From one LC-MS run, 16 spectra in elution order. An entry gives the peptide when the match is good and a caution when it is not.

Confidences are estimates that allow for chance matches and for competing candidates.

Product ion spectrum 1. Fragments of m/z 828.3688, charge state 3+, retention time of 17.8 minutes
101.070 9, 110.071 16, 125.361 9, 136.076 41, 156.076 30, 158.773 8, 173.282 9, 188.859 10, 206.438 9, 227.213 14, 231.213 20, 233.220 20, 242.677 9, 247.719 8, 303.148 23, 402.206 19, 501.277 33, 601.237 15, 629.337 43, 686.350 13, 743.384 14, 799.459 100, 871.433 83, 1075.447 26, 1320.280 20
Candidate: [iTRAQ4plex]-QEVQGGQYGSETGGSQQQGGGYH
Est. probability: 0.90
Backbone bonds with an ion: 8 of 22
Protein: Bifunctional inhibitor/plant lipid transfer protein/seed storage helical domain-containing protein (TRITD_1Bv1G177800, A0A9R0R1F8)
Ion assignments: imm. Q 101.070 | imm. H 110.071 | imm. Y 136.076 | y1+ 156.076 | b2+ 402.206 | b3+ 501.277 | y6-NH3+ 601.237 | b4+ 629.337 | b5+ 686.350 | b6+ 743.384 | b7+ 871.433 | y11+ 1075.447

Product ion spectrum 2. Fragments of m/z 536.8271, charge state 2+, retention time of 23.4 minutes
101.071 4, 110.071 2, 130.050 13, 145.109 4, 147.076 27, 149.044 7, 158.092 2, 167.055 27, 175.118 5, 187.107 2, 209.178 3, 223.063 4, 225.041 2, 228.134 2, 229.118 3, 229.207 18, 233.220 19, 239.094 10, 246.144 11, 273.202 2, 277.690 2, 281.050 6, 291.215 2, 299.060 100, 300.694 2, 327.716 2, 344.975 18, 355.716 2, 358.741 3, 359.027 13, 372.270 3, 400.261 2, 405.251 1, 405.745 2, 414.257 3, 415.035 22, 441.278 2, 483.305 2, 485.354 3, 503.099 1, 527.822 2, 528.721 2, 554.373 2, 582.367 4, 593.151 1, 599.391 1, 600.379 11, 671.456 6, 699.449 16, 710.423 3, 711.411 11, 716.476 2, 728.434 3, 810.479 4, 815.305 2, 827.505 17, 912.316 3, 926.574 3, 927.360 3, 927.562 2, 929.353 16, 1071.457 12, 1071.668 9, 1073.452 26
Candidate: [iTRAQ4plex]-KVIDVQVQ
Est. probability: 0.50
Also possible: K[iTRAQ4plex]VIDVQVQ (prob. 0.35)
Ion assignments, taking the likeliest candidate: imm. Q 101.071 | y1-NH3+ 130.050 | cleaved tag 145.109 | y1+ 147.076 | y2-H2O+ 228.134 | y2-NH3+ 229.118 | y2+ 246.144 | b1+ 273.202 | b4++ 300.694 | b2+ 372.270 | b6-H2O++ 405.251 | b6-NH3++ 405.745 | b6++ 414.257 | b3+ 485.354 | prec-H2O++ 527.822 | b4-H2O+ 582.367 | b4+ 600.379 | a5+ 671.456 | b5+ 699.449 | b6-NH3+ 810.479 | b6+ 827.505 | b7+ 926.574

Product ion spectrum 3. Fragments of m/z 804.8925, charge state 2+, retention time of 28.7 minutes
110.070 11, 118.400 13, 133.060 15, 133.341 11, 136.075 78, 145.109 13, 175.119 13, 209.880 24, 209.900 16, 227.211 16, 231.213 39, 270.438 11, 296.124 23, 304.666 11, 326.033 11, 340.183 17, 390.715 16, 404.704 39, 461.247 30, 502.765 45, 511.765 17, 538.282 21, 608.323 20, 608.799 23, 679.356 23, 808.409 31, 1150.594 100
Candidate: [iTRAQ4plex]-APSHAAELTAGYYN
Est. probability: 0.99
Backbone bonds with an ion: 8 of 13
Ion assignments: imm. H 110.070 | y1+ 133.060 | imm. Y 136.075 | cleaved tag 145.109 | y2+ 296.124 | b7++ 404.704 | b8++ 461.247 | b9-H2O++ 502.765 | b9++ 511.765 | b10-H2O++ 538.282 | b5+ 608.323 | b6+ 679.356 | b7+ 808.409 | b11+ 1150.594

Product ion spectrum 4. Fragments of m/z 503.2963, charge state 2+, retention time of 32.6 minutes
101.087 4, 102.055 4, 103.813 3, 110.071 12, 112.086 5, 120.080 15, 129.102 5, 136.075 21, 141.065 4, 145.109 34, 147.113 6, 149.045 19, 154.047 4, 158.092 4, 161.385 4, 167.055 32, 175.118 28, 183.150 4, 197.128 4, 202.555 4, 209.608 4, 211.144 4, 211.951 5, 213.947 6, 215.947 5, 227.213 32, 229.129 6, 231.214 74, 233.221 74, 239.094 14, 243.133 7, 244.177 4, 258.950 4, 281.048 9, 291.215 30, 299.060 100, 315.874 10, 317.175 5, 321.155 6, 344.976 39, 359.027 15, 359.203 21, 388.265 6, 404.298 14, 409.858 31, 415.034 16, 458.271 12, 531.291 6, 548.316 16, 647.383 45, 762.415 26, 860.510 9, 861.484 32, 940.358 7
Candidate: [iTRAQ4plex]-VN[Deamidated]VPLYR
Est. probability: 0.95
Backbone bonds with an ion: 4 of 6
Ion assignments: imm. R-NH3 112.086 | imm. Y 136.075 | cleaved tag 145.109 | y1-NH3+ 158.092 | y1+ 175.118 | b1+ 244.177 | y2-NH3+ 321.155 | b2+ 359.203 | b3+ 458.271 | y4-NH3+ 531.291 | y4+ 548.316 | y5+ 647.383 | y6+ 762.415

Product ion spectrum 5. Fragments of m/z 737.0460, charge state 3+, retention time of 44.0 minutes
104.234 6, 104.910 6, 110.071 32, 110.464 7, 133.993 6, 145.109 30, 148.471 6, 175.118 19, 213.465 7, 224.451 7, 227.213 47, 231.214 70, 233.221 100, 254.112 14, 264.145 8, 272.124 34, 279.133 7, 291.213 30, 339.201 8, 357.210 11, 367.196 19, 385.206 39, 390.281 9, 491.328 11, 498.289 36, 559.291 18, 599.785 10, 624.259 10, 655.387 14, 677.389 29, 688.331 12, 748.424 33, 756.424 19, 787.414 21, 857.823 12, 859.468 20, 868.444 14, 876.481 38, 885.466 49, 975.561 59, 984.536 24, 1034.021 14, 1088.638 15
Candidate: [iTRAQ4plex]-WIDEVM[Oxidation]PGHVETAGGPVVR
Est. probability: 0.85
Backbone bonds with an ion: 8 of 18
Ion assignments: imm. H 110.071 | cleaved tag 145.109 | y1+ 175.118 | b3+ 559.291 | y7+ 655.387 | b4+ 688.331 | y8+ 756.424 | b5+ 787.414 | y9-NH3+ 868.444 | y9+ 885.466 | y10+ 984.536

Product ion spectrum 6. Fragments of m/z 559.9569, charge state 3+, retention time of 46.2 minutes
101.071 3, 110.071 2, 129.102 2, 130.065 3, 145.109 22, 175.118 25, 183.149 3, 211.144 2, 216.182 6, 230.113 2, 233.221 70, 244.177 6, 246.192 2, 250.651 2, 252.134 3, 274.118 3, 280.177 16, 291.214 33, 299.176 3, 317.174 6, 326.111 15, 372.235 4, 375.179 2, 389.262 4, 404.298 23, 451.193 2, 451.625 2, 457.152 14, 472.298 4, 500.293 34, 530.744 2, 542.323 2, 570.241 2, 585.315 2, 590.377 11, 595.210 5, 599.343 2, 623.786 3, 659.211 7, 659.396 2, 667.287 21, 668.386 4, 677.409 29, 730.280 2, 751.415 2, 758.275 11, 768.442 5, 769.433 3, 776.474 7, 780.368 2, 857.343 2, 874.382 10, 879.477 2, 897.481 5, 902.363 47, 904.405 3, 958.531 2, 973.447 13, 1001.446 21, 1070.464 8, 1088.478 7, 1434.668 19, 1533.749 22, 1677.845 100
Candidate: [iTRAQ4plex]-VQQPATQLPIMC[Methylthio]R via the M+3 peak
Est. probability: 0.65
Ion assignments: imm. Q 101.071 | cleaved tag 145.109 | y1+ 175.118 | a1+ 216.182 | b1+ 244.177 | b2+ 372.235 | a3+ 472.298 | b3+ 500.293 | b5+ 668.386 | b6-H2O+ 751.415 | b6+ 769.433 | b7-H2O+ 879.477 | b7+ 897.481

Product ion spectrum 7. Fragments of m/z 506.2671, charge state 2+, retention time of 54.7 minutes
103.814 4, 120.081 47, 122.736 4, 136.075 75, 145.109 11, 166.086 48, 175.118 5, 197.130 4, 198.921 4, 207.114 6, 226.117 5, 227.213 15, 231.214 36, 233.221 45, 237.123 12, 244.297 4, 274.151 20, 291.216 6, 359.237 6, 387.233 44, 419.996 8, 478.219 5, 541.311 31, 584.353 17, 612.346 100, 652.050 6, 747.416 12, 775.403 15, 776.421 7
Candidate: [iTRAQ4plex]-ELPGAYAF
Est. probability: 0.99
Backbone bonds with an ion: 6 of 7
Ion assignments: imm. F 120.081 | imm. Y 136.075 | cleaved tag 145.109 | y1+ 166.086 | internal PGA 226.117 | y2+ 237.123 | b1+ 274.151 | a2+ 359.237 | b2+ 387.233 | b4+ 541.311 | a5+ 584.353 | b5+ 612.346 | a6+ 747.416 | b6+ 775.403

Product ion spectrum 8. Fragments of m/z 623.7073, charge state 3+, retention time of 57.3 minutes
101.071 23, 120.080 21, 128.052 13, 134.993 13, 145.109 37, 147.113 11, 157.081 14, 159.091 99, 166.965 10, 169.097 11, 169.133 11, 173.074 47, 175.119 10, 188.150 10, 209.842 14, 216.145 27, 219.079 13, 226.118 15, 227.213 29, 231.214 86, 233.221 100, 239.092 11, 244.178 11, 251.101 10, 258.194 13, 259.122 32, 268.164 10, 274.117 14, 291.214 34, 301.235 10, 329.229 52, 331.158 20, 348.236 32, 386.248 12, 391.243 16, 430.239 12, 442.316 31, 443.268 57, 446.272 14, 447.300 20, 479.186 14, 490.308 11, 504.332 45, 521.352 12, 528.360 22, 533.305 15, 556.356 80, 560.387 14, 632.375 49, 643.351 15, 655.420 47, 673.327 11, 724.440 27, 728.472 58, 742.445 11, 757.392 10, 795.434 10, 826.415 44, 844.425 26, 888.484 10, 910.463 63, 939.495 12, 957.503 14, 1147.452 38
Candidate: [iTRAQ4plex]-AVN[Deamidated]NVNSIIAPALVGK[iTRAQ4plex]
Est. probability: 0.95
Backbone bonds with an ion: 11 of 15
Ion assignments: cleaved tag 145.109 | a1+ 188.150 | b1+ 216.145 | y1+ 291.214 | y2+ 348.236 | b3+ 430.239 | y3+ 447.300 | y4+ 560.387 | b5+ 643.351 | y6+ 728.472 | b6+ 757.392 | b7-H2O+ 826.415 | b7+ 844.425 | b8-H2O+ 939.495 | b8+ 957.503

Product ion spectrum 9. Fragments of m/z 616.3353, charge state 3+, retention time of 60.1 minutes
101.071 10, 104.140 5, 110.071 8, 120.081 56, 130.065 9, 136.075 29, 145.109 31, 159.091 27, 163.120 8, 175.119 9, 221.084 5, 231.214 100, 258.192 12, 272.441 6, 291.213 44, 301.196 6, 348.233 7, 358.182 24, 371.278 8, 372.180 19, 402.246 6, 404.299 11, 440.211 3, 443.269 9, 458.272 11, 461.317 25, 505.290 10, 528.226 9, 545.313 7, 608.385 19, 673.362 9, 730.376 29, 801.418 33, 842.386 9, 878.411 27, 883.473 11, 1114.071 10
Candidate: [iTRAQ4plex]-IEASQGAFQYFGLK[iTRAQ4plex]
Est. probability: 0.99
Backbone bonds with an ion: 9 of 13
Ion assignments: imm. Q 101.071 | imm. F 120.081 | imm. Y 136.075 | cleaved tag 145.109 | b1+ 258.192 | y1+ 291.213 | y2+ 404.299 | b3+ 458.272 | y3+ 461.317 | y4+ 608.385 | b5+ 673.362 | b6+ 730.376 | b7+ 801.418

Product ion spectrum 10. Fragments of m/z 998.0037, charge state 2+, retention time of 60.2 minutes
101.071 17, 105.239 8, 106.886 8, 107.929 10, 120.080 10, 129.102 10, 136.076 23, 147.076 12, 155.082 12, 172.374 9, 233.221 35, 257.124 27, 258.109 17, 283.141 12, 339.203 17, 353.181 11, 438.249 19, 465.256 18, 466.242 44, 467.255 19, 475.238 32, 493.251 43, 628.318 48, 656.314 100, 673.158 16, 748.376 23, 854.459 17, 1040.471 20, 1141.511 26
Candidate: [iTRAQ4plex]-GGSFYPGETTPLQQLQQ
Est. probability: 0.80
Ion assignments: imm. Q 101.071 | imm. F 120.080 | imm. Y 136.076 | y1+ 147.076 | internal PG 155.082 | y2-H2O+ 257.124 | y2-NH3+ 258.109 | internal PLQ 339.203 | a4+ 465.256 | internal PLQQ 467.255 | b4-H2O+ 475.238 | b4+ 493.251 | a5+ 628.318 | b5+ 656.314 | y7+ 854.459 | b9+ 1040.471 | b10+ 1141.511

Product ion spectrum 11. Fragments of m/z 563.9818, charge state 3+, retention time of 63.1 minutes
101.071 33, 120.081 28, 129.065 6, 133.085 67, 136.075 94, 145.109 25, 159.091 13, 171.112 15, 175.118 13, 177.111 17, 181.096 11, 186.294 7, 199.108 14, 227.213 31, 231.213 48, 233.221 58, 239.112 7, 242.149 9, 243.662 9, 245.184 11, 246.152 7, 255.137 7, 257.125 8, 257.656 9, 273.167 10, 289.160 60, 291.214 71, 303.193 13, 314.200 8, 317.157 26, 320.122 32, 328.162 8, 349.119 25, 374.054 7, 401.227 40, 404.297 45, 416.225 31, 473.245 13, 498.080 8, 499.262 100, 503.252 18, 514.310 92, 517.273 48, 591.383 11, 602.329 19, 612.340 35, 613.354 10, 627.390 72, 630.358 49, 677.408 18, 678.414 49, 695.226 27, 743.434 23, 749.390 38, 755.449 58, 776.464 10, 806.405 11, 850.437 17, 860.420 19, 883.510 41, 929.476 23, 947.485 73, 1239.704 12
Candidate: [iTRAQ4plex]-GDVTILPTFVVN[Deamidated]NR
Est. probability: 0.95
Backbone bonds with an ion: 11 of 13
Ion assignments: imm. F 120.081 | cleaved tag 145.109 | y1+ 175.118 | y2+ 289.160 | b2+ 317.157 | b3+ 416.225 | b4-H2O+ 499.262 | y4+ 503.252 | b4+ 517.273 | y5+ 602.329 | b5-H2O+ 612.340 | b5+ 630.358 | b6+ 743.434 | y6+ 749.390 | y7+ 850.437 | y8-H2O+ 929.476 | y8+ 947.485

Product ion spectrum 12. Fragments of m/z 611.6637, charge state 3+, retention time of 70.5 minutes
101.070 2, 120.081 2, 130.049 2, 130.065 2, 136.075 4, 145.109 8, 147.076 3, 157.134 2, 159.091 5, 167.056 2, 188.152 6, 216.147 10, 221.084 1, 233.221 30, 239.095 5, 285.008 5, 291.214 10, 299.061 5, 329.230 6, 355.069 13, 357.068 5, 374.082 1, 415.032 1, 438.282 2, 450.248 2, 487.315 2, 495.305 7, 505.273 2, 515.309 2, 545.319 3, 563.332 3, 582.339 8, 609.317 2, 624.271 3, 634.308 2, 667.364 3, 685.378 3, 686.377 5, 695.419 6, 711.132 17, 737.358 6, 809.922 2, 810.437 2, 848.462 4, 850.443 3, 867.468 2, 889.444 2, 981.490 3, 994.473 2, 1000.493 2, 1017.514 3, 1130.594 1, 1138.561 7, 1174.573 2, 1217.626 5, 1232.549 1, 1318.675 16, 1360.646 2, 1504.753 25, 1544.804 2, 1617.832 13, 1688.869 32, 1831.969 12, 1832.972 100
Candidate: [iTRAQ4plex]-AIWTSIQGDLSGFK[iTRAQ4plex] and a sodium ion in place of a proton (+21.982 Da), position not fixed by the fragments
Est. probability: 0.90
Ion assignments: imm. Q 101.070 | imm. F 120.081 | cleaved tag 145.109 | imm. W 159.091 | a1+ 188.152 | b1+ 216.147 | y1+ 291.214 | b2+ 329.230 | y2+ 438.282 | a3+ 487.315 | y3+ 495.305 | b3+ 515.309 | y4+ 582.339 | y10++ 609.317 | b5-H2O+ 685.378 | y5+ 695.419 | y7+ 889.444 | y8-NH3+ 1000.493 | y8+ 1017.514 | y9+ 1130.594 | b9+ 1138.561 | y10+ 1217.626 | y11+ 1318.675 | y12+ 1504.753 | y13+ 1617.832 | prec+ 1832.972

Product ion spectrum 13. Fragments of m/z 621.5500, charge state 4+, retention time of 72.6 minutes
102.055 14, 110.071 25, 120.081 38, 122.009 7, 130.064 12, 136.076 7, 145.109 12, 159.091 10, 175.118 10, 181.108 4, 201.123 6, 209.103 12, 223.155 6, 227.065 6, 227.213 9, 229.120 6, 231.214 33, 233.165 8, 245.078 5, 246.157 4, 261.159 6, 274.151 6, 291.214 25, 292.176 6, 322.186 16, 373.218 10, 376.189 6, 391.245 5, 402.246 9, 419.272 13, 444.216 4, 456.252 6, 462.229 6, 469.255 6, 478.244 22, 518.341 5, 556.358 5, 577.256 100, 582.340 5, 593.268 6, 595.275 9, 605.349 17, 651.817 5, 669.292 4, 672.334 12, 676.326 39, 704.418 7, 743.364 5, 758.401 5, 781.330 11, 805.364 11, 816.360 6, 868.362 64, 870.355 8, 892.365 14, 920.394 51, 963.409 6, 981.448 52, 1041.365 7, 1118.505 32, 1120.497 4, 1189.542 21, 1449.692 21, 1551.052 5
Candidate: [iTRAQ4plex]-ESTDVEDLFIAHISGMDTMAR via the M+1 peak
Est. probability: 0.99
Backbone bonds with an ion: 17 of 20
Ion assignments: imm. E 102.055 | imm. H 110.071 | imm. F 120.081 | cleaved tag 145.109 | y1+ 175.118 | internal AH-CO 181.108 | internal IS 201.123 | internal AH 209.103 | internal ED-H2O 227.065 | internal LF-CO 233.165 | internal ED 245.078 | y2+ 246.157 | internal LF 261.159 | b1+ 274.151 | internal IAH 322.186 | b3-H2O+ 444.216 | b3+ 462.229 | internal FIAH 469.255 | y4+ 478.244 | b4+ 577.256 | y5+ 593.268 | y11++ 595.275 | y12++ 651.817 | b5+ 676.326 | y7+ 781.330 | b6+ 805.364 | y8+ 868.362 | b7+ 920.394 | y9+ 981.448 | y10+ 1118.505 | y11+ 1189.542 | y13+ 1449.692

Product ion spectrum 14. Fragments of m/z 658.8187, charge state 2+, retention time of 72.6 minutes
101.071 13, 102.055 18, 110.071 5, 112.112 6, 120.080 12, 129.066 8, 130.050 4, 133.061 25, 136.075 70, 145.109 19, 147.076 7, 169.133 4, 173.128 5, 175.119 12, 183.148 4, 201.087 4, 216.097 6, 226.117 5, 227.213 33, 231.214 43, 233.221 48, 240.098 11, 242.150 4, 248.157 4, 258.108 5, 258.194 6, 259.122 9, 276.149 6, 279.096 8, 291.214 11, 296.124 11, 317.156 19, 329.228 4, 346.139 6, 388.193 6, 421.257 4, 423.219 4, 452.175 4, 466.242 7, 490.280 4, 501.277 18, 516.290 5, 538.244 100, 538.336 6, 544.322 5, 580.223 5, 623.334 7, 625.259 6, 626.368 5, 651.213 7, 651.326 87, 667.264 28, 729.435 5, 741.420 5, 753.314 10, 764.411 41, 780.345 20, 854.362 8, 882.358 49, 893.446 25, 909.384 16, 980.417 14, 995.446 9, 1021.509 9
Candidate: [iTRAQ4plex]-MFDLIEQYN
Est. probability: 0.99
Backbone bonds with an ion: 8 of 8
Ion assignments: imm. Q 101.071 | imm. E 102.055 | imm. F 120.080 | y1+ 133.061 | imm. Y 136.075 | cleaved tag 145.109 | internal EQ-H2O 240.098 | a1+ 248.157 | internal EQ 258.108 | b1+ 276.149 | y2-NH3+ 279.096 | y2+ 296.124 | b2+ 423.219 | b3+ 538.244 | a4+ 623.334 | b4+ 651.326 | b5+ 764.411 | b6+ 893.446 | b7+ 1021.509

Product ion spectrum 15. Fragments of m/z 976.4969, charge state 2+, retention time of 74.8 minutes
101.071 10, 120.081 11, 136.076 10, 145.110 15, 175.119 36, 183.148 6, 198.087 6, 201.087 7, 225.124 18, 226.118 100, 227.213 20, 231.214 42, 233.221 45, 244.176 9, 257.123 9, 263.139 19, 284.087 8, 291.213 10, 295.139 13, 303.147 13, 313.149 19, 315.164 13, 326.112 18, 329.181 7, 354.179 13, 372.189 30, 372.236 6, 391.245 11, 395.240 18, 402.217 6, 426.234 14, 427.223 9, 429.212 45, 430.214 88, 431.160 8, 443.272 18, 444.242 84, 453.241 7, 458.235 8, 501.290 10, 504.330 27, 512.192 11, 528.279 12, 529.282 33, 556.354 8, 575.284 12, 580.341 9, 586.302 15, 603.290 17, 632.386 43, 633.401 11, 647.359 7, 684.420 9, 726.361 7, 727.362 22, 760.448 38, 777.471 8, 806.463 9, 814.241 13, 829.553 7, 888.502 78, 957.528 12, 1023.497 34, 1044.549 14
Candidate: [iTRAQ4plex]-VFLQQQC[Methylthio]SPVVMPQR via the M+2 peak
Est. probability: 0.90
Also possible: [iTRAQ4plex]-VFLQQQC[Methylthio]SPVVMPQ[Deamidated]R via the M+1 peak (prob. 0.10)
Backbone bonds with an ion: 7 of 14
Ion assignments, taking the likeliest candidate: imm. Q 101.071 | imm. F 120.081 | cleaved tag 145.110 | y1+ 175.119 | b1+ 244.176 | b2+ 391.245 | b3+ 504.330 | b4+ 632.386 | b5+ 760.448 | b6+ 888.502

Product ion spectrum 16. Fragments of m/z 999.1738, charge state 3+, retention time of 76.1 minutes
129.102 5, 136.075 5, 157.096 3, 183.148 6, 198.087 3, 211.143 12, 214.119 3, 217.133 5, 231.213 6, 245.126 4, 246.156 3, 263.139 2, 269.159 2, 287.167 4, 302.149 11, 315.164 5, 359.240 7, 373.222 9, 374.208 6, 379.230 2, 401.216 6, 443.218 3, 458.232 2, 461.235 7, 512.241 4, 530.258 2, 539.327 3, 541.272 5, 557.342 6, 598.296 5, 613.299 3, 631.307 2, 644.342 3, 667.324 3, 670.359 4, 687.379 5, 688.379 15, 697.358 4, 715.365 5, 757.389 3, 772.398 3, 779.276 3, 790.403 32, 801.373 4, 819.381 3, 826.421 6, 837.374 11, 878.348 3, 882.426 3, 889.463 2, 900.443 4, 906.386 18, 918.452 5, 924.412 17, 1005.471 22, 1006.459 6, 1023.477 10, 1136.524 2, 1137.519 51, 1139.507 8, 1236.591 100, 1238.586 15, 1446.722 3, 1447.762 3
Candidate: [iTRAQ4plex]-TLPTMC[Methylthio]SVNVPLYETTTSVPLGVGIGVG
Est. probability: 0.90
Backbone bonds with an ion: 10 of 27
Ion assignments: imm. Y 136.075 | y2-H2O+ 157.096 | internal LP-CO 183.148 | internal LP 211.143 | y3-H2O+ 214.119 | b1+ 246.156 | b2+ 359.240 | internal PLY 374.208 | b4-H2O+ 539.327 | b4+ 557.342 | b5+ 688.379 | b6+ 837.374 | b7+ 924.412 | b8-H2O+ 1005.471 | b8+ 1023.477 | b9+ 1137.519 | b10+ 1236.591 | b12+ 1446.722

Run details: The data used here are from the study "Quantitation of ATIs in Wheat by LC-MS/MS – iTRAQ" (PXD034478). Organisms in this study: Triticum aestivum and Triticum turgidum subsp. durum. Amylase/trypsin inhibitors (ATIs) were silenced in common wheat (Bobwhite, by RNAi) and durum wheat (Svevo, by CRISPR-Cas9 editing), and controls and silenced lines were compared by several LC-MS/MS quantitation approaches. In this iTRAQ dataset each durum or common wheat repetition combined the control cultivar (two channels) and one silenced line (two channels) in a 4-plex, fractionated into 12 high-pH fractions. Recorded for this sample: material: wholemeal flour (grain); extract: total extractable protein (50% 1-propanol, Tris-HCl, DTT), tryptic peptides; itraq mix: control cultivar (114, 116) and ATI-silenced line (115, 117). Proteolytic enzyme: trypsin. The instrument was Q Exactive HF.